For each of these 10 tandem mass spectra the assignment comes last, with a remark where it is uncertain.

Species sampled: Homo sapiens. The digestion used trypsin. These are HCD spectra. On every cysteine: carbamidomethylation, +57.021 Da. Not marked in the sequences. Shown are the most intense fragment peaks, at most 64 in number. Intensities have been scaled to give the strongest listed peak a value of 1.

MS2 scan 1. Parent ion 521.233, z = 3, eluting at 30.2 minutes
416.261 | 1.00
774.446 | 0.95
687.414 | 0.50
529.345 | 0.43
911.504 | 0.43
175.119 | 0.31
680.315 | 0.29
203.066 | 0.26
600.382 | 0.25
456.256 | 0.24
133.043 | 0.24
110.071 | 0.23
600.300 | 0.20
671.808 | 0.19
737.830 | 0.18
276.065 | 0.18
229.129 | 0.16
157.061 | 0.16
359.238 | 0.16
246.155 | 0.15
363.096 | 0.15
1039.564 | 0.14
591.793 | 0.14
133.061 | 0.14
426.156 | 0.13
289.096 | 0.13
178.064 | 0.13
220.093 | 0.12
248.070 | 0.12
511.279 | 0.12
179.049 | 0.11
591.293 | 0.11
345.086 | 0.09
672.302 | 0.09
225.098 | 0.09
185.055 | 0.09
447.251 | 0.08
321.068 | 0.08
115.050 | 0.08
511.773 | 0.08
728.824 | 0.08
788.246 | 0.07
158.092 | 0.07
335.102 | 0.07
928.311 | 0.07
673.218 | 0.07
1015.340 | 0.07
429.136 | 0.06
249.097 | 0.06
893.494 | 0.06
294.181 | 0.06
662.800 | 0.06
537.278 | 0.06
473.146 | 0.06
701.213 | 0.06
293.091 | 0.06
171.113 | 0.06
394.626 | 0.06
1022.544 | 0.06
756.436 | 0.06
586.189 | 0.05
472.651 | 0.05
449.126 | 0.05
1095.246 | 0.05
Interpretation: SN(+0.98)CCQHSSALGLAR
Confidence: secure, 99%
From protein: Colipase (CLPS, P04118)
Peak identities: {"y1": 175.119, "y2": 246.155, "y3": 359.238, "y4": 416.261, "y5": 529.345, "y6": 600.382, "y7": 687.414, "y8": 774.446, "y9": 911.504, "y9++": 456.256, "y10": 1039.564, "y11++": 600.300, "y12++": 680.315, "y13++": 737.830, "b2": 203.066, "b3": 363.096, "b6": 788.246, "b6++": 394.626, "y1-NH3": 158.092, "y2-NH3": 229.129, "y8-H2O": 756.436, "y9-H2O": 893.494, "y9-H2O++": 447.251, "y10-NH3": 1022.544, "y10-H2O++": 511.279, "y10-NH3++": 511.773, "y11-H2O++": 591.293, "y12-NH3++": 671.808, "y13-H2O++": 728.824, "b2-H2O": 185.055, "b3-H2O": 345.086, "b7-H2O++": 429.136, "b8-H2O++": 472.651, "b8-NH3++": 473.146, "b9-H2O": 1015.340, "a3": 335.102, "int LG": 171.113, "int HS": 225.098, "int N(+0.98)C-CO": 248.070, "int N(+0.98)C": 276.065, "int CQ": 289.096, "int CC": 321.068, "int CQH": 426.156, "int CCQ": 449.126, "int CCQH": 586.189, "imm H": 110.071, "imm C(cam)": 133.043, "y11-H2O++ 13C": 591.793}

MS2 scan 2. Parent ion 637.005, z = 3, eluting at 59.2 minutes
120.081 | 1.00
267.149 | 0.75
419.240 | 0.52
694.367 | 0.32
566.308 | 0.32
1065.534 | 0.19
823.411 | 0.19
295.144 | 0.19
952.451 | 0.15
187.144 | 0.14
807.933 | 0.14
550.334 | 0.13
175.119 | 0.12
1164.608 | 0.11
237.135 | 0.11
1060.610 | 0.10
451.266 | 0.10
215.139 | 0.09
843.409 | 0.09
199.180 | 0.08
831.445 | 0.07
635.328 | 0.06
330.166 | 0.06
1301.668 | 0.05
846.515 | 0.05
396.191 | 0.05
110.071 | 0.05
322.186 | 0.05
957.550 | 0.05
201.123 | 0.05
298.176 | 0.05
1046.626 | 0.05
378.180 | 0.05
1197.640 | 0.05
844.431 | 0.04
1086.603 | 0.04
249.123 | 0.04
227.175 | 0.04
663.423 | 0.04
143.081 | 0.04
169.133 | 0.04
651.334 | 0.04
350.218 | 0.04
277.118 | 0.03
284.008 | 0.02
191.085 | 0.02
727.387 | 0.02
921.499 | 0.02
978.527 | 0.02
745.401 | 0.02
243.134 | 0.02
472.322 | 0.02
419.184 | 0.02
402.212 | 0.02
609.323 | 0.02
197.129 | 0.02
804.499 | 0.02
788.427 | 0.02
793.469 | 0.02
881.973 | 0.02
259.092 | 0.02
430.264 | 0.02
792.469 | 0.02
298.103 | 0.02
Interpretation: FFTLVHVLEEGAFPFR
Confidence: secure, 99%
From protein: Dedicator of cytokinesis protein 6 (DOCK6, Q96HP0)
Peak identities: {"y1": 175.119, "y2": 322.186, "y3": 419.240, "y4": 566.308, "y6": 694.367, "y7": 823.411, "y8": 952.451, "y9": 1065.534, "y10": 1164.608, "y11": 1301.668, "y11++": 651.334, "y14++": 807.933, "b2": 295.144, "b3": 396.191, "b6": 745.401, "b8": 957.550, "b9": 1086.603, "y3-NH3": 402.212, "b3-H2O": 378.180, "b6-H2O": 727.387, "b10-H2O": 1197.640, "a2": 267.149, "int TL-CO": 187.144, "int TL-H2O": 197.129, "int TL": 215.139, "int VH": 237.135, "int LE": 243.134, "int FT": 249.123, "int EE": 259.092, "int LVH": 350.218, "int TLVH": 451.266, "imm H": 110.071, "imm F": 120.081}

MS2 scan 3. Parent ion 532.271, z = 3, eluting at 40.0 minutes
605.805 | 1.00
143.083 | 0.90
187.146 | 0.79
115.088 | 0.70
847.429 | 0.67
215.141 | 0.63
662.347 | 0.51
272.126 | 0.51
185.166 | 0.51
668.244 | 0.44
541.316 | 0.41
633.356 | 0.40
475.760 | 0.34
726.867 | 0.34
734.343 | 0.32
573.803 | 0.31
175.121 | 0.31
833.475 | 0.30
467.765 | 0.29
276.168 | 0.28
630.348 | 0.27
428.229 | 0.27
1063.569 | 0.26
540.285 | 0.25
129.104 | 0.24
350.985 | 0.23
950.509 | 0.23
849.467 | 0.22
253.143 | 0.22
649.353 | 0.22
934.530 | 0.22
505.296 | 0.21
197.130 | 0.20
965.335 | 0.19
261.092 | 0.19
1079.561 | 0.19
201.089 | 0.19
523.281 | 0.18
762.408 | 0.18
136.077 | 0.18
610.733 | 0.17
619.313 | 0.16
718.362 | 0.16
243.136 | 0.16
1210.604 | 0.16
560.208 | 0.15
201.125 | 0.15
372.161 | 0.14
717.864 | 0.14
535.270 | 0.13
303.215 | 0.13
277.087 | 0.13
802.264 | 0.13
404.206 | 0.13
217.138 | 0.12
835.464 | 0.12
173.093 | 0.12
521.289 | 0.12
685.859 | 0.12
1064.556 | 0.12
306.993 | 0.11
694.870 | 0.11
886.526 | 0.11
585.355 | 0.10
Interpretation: AAEIMETSIQAM(+15.99)KR
Confidence: favoured, 80%
Other contenders: AAEIM(+15.99)ETSIQAMKR, outside chance, 10%
From protein: Thyroid peroxidase (TPO, P07202)
Peak identities (top candidate): {"y1": 175.121, "y2": 303.215, "y4": 521.289, "y5": 649.353, "y7": 849.467, "y8": 950.509, "y8++": 475.760, "y9": 1079.561, "y9++": 540.285, "y10": 1210.604, "y10++": 605.805, "y11++": 662.347, "y12++": 726.867, "b2": 143.083, "b3": 272.126, "y5-CH4SO": 585.355, "y10-CH4SO++": 573.803, "y11-CH4SO++": 630.348, "y12-CH4SO++": 694.870, "y12-H2O++": 717.864, "y12-NH3++": 718.362, "a2": 115.088}

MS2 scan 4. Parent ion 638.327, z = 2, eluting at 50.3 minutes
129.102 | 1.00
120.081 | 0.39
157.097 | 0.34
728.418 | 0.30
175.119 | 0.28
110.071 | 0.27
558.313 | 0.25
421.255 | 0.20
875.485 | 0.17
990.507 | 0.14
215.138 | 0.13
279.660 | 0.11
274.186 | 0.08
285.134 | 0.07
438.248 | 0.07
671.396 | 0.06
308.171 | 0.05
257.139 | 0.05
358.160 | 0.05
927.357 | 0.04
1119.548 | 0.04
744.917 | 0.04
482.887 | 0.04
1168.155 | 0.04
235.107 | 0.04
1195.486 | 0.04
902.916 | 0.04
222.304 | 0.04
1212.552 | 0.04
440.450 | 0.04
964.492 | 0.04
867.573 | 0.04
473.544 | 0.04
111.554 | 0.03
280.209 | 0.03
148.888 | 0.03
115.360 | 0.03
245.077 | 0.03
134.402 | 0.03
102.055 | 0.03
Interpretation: (+43.01)-IEDFGLHFVR
Confidence: secure, 99%
From protein: Inositol polyphosphate 5-phosphatase K (INPP5K, Q9BT40)
Peak identities: {"y1": 175.119, "y2": 274.186, "y3": 421.255, "y4": 558.313, "y5": 671.396, "y6": 728.418, "y7": 875.485, "y7++": 438.248, "y8": 990.507, "y9": 1119.548, "b1": 157.097, "a1": 129.102, "int ED": 245.077, "int HF-CO": 257.139, "int HF": 285.134, "int GLH": 308.171, "imm E": 102.055, "imm H": 110.071, "imm F": 120.081}

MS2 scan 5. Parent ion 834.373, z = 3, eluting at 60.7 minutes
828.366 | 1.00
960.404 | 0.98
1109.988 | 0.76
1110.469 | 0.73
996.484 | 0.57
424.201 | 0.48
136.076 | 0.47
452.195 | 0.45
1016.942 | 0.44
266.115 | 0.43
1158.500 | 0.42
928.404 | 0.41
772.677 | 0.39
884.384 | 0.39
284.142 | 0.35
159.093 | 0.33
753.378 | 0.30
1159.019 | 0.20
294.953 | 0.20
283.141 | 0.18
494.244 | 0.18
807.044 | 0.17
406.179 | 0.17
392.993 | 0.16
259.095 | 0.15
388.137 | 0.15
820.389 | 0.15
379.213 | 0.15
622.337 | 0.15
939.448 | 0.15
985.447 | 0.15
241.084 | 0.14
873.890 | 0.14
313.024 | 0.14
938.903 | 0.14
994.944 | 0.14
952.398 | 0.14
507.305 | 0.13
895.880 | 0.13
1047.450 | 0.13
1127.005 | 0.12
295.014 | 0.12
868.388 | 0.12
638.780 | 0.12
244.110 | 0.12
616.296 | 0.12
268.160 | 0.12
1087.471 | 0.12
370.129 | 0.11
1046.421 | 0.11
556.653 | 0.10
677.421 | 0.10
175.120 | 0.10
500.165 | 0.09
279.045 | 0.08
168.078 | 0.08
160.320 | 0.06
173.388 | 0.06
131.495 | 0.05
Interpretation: QGPWLEEEEEAYGWM(+15.99)DFGRR
Confidence: probable, 90%
From protein: Gastrin (GAST, P01350)
Peak identities: {"y1": 175.120, "y4++": 268.160, "y14++": 895.880, "y15++": 960.404, "y16++": 1016.942, "y17++": 1109.988, "y18++": 1158.500, "y18+++": 772.677, "b3": 283.141, "y15-CH4SO++": 928.404, "b2-H2O": 168.078, "b3-NH3": 266.115, "b4-NH3": 452.195, "parent-H2O+++": 828.366, "int EE-H2O": 241.084, "int GW": 244.110, "int EE": 259.095, "int PW": 284.142, "int EEE-H2O": 370.129, "int EEE": 388.137, "imm Y": 136.076, "imm W": 159.093}

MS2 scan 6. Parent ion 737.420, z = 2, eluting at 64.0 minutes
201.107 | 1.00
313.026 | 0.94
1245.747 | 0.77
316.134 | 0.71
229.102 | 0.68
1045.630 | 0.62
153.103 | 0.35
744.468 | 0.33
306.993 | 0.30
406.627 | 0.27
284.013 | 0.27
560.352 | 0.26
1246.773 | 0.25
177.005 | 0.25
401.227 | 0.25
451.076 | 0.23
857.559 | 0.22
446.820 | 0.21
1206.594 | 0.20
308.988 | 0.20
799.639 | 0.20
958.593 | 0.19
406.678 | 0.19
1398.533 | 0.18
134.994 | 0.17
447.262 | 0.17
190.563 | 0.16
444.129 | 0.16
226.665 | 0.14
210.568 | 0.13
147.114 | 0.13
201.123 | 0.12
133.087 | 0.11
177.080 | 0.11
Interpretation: PMSLSTIAILNSVK
Confidence: probable, 90%
From protein: Condensin-2 complex subunit D3 (NCAPD3, P42695)
Peak identities: {"y1": 147.114, "y4": 447.262, "y5": 560.352, "y7": 744.468, "y8": 857.559, "y9": 958.593, "y10": 1045.630, "y12": 1245.747, "b2": 229.102, "b3": 316.134, "a2": 201.107, "int SL": 201.123}

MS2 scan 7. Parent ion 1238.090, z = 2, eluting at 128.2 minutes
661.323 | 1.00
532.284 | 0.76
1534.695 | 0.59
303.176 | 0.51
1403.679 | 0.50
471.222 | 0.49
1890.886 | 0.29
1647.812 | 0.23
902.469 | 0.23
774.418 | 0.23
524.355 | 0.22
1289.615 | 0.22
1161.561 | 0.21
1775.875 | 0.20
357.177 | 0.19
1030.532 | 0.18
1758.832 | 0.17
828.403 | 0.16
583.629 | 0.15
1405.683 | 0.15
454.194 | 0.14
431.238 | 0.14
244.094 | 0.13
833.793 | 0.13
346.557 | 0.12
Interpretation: INNEIDQLMNQMQQIETQQR isolated at M+1
Confidence: probable, 90%
From protein: Structural maintenance of chromosomes protein 3 (SMC3, Q9UQE7)
Peak identities: {"y2": 303.176, "y3": 431.238, "y4": 532.284, "y5": 661.323, "y6": 774.418, "y7": 902.469, "y8": 1030.532, "y9": 1161.561, "y10": 1289.615, "y11": 1403.679, "y12": 1534.695, "y13": 1647.812, "y14": 1775.875, "y15": 1890.886, "b4": 471.222, "y14-NH3": 1758.832, "b4-NH3": 454.194, "int NE": 244.094, "int NEI": 357.177}

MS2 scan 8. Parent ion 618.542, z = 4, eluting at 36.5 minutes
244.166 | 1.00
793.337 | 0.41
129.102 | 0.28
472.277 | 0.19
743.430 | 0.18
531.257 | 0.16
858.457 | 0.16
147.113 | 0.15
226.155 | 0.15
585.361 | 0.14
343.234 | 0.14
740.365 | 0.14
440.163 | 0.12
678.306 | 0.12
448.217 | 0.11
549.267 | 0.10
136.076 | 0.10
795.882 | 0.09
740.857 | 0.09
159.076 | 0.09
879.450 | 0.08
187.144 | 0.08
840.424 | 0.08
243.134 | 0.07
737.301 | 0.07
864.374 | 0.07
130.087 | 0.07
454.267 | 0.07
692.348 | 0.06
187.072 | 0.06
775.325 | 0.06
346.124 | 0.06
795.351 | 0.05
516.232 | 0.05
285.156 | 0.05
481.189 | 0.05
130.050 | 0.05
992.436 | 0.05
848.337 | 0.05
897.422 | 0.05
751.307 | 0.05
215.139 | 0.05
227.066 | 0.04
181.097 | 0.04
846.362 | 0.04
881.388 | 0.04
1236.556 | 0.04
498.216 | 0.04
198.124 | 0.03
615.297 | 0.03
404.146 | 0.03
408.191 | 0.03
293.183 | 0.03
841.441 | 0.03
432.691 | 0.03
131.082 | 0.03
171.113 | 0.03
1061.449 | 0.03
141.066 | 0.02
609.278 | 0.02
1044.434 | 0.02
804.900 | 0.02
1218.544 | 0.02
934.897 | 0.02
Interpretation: EKKCSYTEDAQCIDGTIEVPK
Confidence: probable, 90%
From protein: Beta-2-glycoprotein 1 (APOH, P02749)
Peak identities: {"y1": 147.113, "y2": 244.166, "y3": 343.234, "y4": 472.277, "y5": 585.361, "y5++": 293.183, "y7": 743.430, "y8": 858.457, "b7": 897.422, "y1-H2O": 129.102, "y1-NH3": 130.087, "y2-H2O": 226.155, "y4-H2O": 454.267, "b5-H2O": 615.297, "b16-H2O++": 934.897, "int TED": 346.124, "imm Y": 136.076}

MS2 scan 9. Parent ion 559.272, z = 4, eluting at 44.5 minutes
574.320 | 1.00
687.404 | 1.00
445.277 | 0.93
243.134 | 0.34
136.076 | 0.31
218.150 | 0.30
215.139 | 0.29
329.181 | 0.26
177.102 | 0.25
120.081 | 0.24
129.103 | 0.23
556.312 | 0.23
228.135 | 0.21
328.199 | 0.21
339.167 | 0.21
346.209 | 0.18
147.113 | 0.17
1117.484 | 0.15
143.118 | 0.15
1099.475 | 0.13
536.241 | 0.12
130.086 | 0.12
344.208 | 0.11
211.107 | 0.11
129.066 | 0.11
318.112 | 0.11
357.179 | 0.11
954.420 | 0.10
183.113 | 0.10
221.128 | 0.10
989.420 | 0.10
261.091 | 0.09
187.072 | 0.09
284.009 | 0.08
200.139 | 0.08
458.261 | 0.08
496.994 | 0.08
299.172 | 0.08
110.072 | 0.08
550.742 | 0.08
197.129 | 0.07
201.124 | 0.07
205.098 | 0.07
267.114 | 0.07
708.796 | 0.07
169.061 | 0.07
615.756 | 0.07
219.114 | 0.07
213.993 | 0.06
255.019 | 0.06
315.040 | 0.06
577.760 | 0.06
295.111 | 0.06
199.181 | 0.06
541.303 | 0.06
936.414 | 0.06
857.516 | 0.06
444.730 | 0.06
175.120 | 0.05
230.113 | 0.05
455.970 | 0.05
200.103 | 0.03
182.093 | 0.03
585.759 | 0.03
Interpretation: GATELTHEDYMEGILEVQAK
Confidence: secure, 99%
From protein: 26S proteasome regulatory subunit 6A (PSMC3, P17980)
Peak identities: {"y1": 147.113, "y2": 218.150, "y3": 346.209, "y4": 445.277, "y5": 574.320, "y6": 687.404, "y6++": 344.208, "y8": 857.516, "b2": 129.066, "b3": 230.113, "b9": 954.420, "b10": 1117.484, "y1-H2O": 129.103, "y1-NH3": 130.086, "y2-H2O": 200.139, "y2-NH3": 201.124, "y3-H2O": 328.199, "y3-NH3": 329.181, "y5-H2O": 556.312, "b9-H2O": 936.414, "b10-H2O": 1099.475, "b11-H2O++": 615.756, "b13-H2O++": 708.796, "int EG-H2O": 169.061, "int EG": 187.072, "int LT-H2O": 197.129, "int QA": 200.103, "int LT": 215.139, "int VQ": 228.135, "int EL": 243.134, "int ME": 261.091, "int YM-CO": 267.114, "int YM": 295.111, "int VQA": 299.172, "int MEG": 318.112, "int EVQ-H2O": 339.167, "int EVQ": 357.179, "imm H": 110.072, "imm Y": 136.076}

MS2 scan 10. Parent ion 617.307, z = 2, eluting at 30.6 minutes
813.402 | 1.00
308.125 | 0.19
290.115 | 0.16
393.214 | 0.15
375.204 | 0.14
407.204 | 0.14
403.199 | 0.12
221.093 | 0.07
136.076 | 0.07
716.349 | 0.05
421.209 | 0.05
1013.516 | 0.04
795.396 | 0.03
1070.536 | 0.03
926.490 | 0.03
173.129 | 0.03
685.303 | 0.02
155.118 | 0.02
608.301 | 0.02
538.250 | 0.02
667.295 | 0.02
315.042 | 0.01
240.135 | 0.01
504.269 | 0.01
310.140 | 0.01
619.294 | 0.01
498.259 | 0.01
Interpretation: YGSIPPDVEEK
Confidence: secure, 99%
From protein: Heparanase (HPSE, Q9Y251)
Peak identities: {"y4": 504.269, "y5": 619.294, "y6": 716.349, "y7": 813.402, "y7++": 407.204, "y8": 926.490, "y9": 1013.516, "y10": 1070.536, "b2": 221.093, "b3": 308.125, "b4": 421.209, "y7-H2O": 795.396, "y9-H2O++": 498.259, "b3-H2O": 290.115, "b4-H2O": 403.199, "a4": 393.214, "parent-H2O++": 608.301, "int PPD": 310.140, "int PPDVE": 538.250, "int PPDVEE": 667.295, "imm Y": 136.076}